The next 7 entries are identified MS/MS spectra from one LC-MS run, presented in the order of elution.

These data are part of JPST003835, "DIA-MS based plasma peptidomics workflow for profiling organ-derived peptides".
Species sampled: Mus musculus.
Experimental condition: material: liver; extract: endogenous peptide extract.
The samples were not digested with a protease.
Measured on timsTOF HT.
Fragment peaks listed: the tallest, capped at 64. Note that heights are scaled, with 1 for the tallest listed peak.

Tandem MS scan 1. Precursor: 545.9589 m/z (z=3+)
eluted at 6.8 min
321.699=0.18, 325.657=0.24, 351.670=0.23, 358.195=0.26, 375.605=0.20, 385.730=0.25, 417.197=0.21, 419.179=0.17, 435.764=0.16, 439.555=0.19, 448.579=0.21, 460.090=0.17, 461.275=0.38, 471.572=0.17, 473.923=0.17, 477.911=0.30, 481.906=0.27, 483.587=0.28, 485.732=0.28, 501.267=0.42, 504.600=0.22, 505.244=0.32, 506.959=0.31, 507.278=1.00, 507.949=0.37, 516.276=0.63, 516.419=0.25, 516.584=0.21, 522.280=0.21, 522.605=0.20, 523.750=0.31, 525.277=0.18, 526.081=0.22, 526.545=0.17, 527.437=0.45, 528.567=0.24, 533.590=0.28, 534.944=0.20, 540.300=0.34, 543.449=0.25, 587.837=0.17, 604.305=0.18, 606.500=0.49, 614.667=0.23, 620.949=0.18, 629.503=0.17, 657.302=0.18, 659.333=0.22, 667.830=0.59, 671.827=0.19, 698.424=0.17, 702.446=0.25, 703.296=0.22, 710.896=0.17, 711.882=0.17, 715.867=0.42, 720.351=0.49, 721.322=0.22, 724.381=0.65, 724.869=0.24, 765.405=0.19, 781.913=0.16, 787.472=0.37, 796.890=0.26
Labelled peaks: 724.381 (b13 2+), 667.830 (b12 2+), 720.351 (b7), 715.867 (b13-NH3 2+), 787.472 (y7), 385.730 (y7-NH3 2+), 351.670 (b7-H2O 2+), 765.405 (b14-NH3 2+)
Hits: {"GYRGSQAESNRKLVA": "90%"}

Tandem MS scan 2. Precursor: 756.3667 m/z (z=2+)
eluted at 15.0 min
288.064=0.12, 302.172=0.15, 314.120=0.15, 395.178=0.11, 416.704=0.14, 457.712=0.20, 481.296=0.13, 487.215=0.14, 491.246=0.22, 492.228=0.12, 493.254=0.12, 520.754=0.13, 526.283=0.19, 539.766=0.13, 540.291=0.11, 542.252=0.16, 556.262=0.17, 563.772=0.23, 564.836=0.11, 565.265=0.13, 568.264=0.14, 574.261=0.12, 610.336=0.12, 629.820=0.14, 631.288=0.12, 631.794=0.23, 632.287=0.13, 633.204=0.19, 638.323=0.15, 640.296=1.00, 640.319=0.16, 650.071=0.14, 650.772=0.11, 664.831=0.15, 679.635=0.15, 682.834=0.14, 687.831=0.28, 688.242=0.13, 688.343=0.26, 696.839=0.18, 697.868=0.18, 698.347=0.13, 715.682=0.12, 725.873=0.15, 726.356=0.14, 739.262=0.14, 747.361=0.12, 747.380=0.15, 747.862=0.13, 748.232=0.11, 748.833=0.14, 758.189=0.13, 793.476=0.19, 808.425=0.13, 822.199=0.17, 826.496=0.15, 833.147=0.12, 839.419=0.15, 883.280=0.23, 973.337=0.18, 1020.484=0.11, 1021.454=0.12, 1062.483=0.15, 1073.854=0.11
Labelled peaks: 640.296 (b13 2+), 687.831 (b14-H2O 2+), 631.794 (b13-NH3 2+), 491.246 (y6), 696.839 (b14 2+), 302.172 (y3-H2O), 638.323 (y7), 568.264 (b11 2+), 747.862 (parent-NH3 2+), 539.766 (b10 2+), 631.288 (b13-H2O 2+), 747.361 (parent-H2O 2+)
Hits: {"RAAKMNDSFGGGSLT": "90%"}

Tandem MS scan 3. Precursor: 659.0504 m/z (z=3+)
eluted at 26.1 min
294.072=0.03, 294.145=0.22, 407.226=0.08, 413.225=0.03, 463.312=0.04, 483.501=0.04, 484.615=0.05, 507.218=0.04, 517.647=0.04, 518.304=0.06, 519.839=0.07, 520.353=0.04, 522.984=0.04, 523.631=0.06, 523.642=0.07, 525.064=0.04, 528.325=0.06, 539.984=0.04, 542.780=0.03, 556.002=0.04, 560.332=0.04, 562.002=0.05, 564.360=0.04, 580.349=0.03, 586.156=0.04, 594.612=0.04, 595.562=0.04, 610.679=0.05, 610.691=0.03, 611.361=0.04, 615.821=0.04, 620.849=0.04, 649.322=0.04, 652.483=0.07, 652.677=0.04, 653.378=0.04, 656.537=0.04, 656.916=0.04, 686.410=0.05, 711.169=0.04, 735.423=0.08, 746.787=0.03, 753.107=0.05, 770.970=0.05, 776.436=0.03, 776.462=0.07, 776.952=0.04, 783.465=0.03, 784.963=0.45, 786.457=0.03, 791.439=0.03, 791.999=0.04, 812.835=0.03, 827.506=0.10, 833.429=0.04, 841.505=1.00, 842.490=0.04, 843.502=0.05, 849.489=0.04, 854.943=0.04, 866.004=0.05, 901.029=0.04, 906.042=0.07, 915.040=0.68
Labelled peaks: 841.505 (b15 2+), 915.040 (b16 2+), 784.963 (b14 2+), 294.145 (y2), 407.226 (y3), 735.423 (b13 2+), 519.839 (b9 2+), 906.042 (b16-H2O 2+), 653.378 (parent-NH3 3+), 776.436 (b14-NH3 2+)
Hits: {"ALRITKNKLSDQTVLFQ": "90%"}

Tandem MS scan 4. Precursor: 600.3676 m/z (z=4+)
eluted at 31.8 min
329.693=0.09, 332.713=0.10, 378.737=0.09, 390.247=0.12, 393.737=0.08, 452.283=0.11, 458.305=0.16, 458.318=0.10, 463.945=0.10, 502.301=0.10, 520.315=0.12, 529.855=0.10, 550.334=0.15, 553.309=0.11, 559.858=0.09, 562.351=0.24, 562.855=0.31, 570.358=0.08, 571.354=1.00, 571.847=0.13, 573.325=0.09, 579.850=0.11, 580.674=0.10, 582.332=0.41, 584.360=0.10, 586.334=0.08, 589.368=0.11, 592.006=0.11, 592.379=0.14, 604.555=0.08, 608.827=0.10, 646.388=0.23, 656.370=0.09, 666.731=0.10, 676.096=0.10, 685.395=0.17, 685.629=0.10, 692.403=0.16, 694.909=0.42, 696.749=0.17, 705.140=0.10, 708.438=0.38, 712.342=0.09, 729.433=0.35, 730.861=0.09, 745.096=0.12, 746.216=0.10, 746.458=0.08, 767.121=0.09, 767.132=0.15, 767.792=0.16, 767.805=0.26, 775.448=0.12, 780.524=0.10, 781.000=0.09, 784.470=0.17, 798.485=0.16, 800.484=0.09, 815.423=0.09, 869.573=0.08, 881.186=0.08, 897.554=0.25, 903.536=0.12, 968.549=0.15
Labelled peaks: 694.909 (y12 2+), 582.332 (y10 2+), 729.433 (y20 3+), 897.554 (b9), 646.388 (y11 2+), 784.470 (b8), 692.403 (y6), 458.305 (y4), 767.132 (y21 3+), 550.334 (y10-CH4SO 2+), 775.448 (y7-CH4SO), 666.731 (b19 3+), 573.325 (y10-H2O 2+)
Hits: {"VIVTRSGAILPKPVKM[Oxidation]SFGLLR": "90%"}

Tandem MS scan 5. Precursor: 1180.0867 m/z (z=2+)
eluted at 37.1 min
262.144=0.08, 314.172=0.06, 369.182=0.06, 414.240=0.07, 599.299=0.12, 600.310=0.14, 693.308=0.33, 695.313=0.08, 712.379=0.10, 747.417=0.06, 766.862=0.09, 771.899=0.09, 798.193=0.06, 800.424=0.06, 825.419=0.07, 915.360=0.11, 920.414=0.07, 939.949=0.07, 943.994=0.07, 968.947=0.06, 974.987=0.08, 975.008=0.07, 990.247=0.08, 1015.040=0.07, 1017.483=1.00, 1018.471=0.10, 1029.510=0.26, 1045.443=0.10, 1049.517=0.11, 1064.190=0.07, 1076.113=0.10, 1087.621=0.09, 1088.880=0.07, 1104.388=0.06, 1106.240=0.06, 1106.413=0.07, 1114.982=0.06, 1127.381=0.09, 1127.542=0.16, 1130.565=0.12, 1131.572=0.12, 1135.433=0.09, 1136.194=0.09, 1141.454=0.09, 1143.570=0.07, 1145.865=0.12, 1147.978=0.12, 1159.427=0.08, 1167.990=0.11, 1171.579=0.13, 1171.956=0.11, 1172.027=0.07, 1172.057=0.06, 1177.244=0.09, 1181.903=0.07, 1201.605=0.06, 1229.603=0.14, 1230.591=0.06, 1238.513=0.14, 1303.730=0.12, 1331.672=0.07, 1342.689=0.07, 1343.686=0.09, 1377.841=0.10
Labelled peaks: 1017.483 (y9), 693.308 (y6), 1029.510 (b10), 1229.603 (b12), 1171.579 (parent-NH3 2+), 599.299 (b6), 1131.572 (y10 M+1), 1130.565 (y10), 712.379 (b7), 1343.686 (b13 M+1), 262.144 (y2), 1342.689 (b13), 920.414 (y8), 1201.605 (y11), 314.172 (b3)
Hits: {"AIEVADISTEEALPNLSNTEKD": "90%"}

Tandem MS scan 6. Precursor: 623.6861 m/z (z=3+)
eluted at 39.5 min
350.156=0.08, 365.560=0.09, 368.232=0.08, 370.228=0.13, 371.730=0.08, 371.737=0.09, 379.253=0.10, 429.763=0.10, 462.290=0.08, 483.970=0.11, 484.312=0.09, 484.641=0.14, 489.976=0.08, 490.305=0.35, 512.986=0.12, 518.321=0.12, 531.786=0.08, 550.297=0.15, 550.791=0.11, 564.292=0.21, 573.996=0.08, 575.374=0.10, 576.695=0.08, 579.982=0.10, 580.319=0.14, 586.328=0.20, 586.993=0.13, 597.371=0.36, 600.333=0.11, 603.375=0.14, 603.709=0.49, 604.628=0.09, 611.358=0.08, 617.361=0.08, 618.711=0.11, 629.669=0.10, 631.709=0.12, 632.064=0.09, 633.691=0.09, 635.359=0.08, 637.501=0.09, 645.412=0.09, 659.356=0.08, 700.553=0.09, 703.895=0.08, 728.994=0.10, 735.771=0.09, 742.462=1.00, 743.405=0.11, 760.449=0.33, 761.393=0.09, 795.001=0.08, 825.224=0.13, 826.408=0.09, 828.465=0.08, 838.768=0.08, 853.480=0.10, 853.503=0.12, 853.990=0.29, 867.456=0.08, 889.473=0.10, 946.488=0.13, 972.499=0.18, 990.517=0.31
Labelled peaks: 742.462 (y6), 760.449 (y13 2+), 990.517 (b8), 564.292 (b9 2+), 972.499 (b8-H2O), 853.480 (y14 2+), 889.473 (b7), 645.412 (y5), 371.737 (y6 2+), 350.156 (b2)
Hits: {"YWNVRGLTHPIRMLL": "90%"}

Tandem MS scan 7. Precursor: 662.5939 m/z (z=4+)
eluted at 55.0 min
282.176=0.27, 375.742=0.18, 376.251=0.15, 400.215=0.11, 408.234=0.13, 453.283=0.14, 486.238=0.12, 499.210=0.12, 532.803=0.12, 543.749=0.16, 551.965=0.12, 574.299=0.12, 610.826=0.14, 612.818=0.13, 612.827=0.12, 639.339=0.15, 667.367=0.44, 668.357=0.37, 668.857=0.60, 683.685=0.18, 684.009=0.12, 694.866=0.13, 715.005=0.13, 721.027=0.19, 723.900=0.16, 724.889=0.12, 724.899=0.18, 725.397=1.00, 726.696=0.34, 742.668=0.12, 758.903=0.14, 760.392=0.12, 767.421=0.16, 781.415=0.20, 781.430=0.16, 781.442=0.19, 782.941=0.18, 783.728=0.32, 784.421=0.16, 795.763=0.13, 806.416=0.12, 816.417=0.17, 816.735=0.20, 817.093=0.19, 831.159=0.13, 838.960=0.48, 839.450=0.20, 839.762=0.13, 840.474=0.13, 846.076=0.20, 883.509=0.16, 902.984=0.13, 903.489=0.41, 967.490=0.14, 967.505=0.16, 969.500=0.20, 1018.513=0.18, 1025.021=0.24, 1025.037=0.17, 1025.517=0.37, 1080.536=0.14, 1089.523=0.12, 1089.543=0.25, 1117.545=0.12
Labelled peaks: 668.857 (y12 2+ M+1), 838.960 (y15 2+), 668.357 (y12 2+), 1025.517 (y18 2+ M+1), 726.696 (y19 3+), 1089.543 (y19 2+), 1025.021 (y18 2+), 781.442 (y14 2+), 724.899 (y13 2+), 683.685 (y18 3+), 816.417 (y22 3+), 967.505 (y17 2+), 1080.536 (y19-H2O 2+), 408.234 (int KAAH), 902.984 (y16 2+)
Hits: {"LSVGLEDEQDLLEDLDRALKAAHP": "90%"}